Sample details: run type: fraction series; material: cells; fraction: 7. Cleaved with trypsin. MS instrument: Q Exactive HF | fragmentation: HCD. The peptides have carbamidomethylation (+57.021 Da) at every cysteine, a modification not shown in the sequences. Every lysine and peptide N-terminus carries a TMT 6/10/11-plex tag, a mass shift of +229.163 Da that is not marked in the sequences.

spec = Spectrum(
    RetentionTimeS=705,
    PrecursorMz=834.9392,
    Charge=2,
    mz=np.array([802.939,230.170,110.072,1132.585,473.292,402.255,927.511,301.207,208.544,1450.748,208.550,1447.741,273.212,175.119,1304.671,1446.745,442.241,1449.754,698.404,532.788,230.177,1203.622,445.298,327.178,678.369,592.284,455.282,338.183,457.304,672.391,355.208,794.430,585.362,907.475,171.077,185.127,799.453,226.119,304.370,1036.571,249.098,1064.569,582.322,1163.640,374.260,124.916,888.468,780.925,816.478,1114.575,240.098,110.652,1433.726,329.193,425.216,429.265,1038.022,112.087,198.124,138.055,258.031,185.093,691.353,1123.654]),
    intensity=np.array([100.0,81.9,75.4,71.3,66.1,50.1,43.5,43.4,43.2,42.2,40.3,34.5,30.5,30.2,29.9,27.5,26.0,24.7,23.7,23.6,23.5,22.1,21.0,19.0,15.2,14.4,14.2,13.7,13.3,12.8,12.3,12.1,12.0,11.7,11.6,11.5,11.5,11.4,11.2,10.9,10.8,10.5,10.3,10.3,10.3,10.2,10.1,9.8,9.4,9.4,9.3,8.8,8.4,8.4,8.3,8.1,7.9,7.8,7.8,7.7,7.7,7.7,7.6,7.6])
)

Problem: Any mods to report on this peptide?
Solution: Yes, namely oxidation on M12.

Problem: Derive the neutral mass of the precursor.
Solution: Neutral mass = 2 × (m/z − 1.00728) = 1667.864 Da.

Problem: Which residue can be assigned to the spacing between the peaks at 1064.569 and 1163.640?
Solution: The spacing comes out at 99.071. That corresponds to valine (V), residue mass 99.068.

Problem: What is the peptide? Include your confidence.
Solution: ATAPQTQHVSPM(+15.99)R (confidence 0.99)

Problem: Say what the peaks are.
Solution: {"Imm-H": 110.072, "Imm-R-NH3": 112.087, "y1": 175.119, "tag ion": 230.170, "a1": 273.212, "b1": 301.207, "y3-CH4SO": 355.208, "a2": 374.260, "b2": 402.255, "y4-CH4SO": 442.241, "a3": 445.298, "b3-H2O": 455.282, "b3": 473.292, "b8^2+": 532.788, "b9^2+": 582.322, "int(PQTQH)": 592.284, "y6-CH4SO": 678.369, "int(PQTQHV)": 691.353, "b5": 698.404, "b6": 799.453, "p-CH4SO^2+": 802.939, "y8-CH4SO": 907.475, "b7": 927.511, "a8": 1036.571, "b8": 1064.569, "y10-CH4SO": 1132.585, "b9": 1163.640, "y11-CH4SO": 1203.622, "y12-CH4SO": 1304.671}

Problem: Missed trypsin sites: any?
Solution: Zero.

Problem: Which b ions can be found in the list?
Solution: b1, b2, b3, b5, b6, b7, b8 and b9.

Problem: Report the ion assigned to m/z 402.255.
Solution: That peak, m/z 402.255, is b2: the first 2 residues (AT), charge 1+.

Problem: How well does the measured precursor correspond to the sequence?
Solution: m/z calculated: 834.9381. Resulting error: +1.3 ppm.